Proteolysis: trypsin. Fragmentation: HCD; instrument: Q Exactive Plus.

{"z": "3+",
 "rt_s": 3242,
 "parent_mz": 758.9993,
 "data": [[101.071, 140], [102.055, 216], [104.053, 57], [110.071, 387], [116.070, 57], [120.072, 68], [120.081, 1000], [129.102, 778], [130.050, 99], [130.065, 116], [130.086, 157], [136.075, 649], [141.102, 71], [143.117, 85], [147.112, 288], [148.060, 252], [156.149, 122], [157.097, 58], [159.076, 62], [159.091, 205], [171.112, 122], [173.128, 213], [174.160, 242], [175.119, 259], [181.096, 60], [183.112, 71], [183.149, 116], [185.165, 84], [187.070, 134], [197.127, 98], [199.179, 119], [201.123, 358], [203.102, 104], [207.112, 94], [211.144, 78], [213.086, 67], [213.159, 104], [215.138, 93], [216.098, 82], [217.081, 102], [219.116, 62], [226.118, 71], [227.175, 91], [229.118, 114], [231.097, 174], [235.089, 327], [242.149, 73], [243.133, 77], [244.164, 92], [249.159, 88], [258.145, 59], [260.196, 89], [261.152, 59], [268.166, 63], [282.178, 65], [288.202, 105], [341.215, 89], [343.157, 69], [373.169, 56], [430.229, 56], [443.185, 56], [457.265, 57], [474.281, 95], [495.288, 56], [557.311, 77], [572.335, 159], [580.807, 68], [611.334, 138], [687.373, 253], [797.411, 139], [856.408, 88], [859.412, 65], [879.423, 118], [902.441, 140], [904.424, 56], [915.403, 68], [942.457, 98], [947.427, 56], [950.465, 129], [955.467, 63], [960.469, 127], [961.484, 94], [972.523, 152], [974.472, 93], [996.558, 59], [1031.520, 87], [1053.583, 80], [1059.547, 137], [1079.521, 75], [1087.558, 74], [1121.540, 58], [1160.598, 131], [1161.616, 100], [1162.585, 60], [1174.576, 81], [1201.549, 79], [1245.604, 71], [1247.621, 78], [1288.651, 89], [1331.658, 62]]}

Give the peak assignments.
ion	m/z
y(1)	148.060
y(2)	235.089
b(4)	474.281
b(5)	611.334
b(6)	797.411
b(7)	960.469
b(8)	1059.547
b(10)	1245.604
b(16)^2+	947.427
y(1)-H2O	130.050
y(2)-H2O	217.081
b(7)-H2O	942.457
int(VGEG)	343.157
imm(E)	102.055
imm(M)	104.053
imm(H)	110.071
imm(F)	120.081
imm(Y)	136.075
imm(W)	159.091

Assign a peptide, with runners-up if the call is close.
RAFVHWYVGEGM(+15.99)EEGEFSE (almost certain)

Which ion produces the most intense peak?
mz=120.081; ion=imm(F); description=the immonium ion of phenylalanine

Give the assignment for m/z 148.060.
m/z 148.060 is y(1): the last residue (E), charge 1+.

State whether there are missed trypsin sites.
1 missed, following R1.